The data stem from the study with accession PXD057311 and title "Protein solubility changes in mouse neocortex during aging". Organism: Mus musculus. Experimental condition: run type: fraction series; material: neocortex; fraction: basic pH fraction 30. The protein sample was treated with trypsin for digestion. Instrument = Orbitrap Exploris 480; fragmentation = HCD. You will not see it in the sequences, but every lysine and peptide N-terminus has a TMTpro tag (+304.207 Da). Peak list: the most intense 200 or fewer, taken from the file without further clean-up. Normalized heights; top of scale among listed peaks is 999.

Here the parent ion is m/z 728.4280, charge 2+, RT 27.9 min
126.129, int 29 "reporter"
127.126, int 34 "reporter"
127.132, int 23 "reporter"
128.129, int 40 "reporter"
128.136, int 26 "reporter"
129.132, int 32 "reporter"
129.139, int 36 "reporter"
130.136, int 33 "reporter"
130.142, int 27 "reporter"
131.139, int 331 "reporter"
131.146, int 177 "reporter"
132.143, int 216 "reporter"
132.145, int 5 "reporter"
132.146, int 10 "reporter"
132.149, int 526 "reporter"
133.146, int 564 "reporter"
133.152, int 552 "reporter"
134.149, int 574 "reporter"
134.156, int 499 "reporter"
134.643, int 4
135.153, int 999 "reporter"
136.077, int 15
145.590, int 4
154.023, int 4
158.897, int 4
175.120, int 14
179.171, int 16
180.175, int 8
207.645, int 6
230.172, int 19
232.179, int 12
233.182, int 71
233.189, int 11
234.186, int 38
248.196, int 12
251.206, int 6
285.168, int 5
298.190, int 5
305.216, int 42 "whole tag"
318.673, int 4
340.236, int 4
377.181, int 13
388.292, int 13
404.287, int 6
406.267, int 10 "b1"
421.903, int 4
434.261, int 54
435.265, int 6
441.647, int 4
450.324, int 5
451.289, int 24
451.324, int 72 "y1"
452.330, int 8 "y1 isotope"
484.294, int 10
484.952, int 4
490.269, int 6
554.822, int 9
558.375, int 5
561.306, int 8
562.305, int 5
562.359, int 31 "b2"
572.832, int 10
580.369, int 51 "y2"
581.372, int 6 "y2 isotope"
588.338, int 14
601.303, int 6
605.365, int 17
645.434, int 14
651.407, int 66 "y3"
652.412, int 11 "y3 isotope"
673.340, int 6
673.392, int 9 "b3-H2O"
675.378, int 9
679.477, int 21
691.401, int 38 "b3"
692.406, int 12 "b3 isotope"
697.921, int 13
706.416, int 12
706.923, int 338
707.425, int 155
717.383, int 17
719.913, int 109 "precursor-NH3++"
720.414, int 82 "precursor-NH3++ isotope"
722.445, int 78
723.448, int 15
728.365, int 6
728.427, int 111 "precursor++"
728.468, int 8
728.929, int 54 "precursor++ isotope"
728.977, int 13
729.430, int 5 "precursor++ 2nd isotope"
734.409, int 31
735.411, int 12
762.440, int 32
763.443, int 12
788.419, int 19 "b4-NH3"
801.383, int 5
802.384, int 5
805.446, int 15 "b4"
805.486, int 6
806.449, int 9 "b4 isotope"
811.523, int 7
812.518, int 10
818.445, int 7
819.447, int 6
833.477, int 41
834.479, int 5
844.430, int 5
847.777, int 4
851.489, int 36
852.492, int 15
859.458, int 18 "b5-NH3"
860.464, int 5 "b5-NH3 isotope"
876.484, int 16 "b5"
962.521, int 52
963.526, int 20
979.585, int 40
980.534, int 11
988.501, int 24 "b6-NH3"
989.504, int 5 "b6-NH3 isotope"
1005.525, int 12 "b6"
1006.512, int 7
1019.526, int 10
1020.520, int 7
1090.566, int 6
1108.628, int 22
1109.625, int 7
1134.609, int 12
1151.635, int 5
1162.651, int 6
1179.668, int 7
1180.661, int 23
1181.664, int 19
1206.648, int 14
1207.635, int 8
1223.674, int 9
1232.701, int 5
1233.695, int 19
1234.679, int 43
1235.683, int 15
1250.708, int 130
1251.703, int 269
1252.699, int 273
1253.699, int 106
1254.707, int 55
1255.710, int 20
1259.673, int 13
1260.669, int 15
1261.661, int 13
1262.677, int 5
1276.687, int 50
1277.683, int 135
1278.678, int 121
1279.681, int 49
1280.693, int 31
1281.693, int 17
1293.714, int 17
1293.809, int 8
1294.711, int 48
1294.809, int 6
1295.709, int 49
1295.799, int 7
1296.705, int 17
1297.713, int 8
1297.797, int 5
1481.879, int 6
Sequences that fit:
  TRENAEK	confident
Elemental formula: C49[13C]14H108N14[15N]4O20
Calculated mass: 1454.8338 Da
Mass error: +5.2 ppm
Intensity explained: 63%
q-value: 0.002
Protein match: Ketimine reductase mu-crystallin (Crym, O54983)
Residues: 169-175
Organism: Mus musculus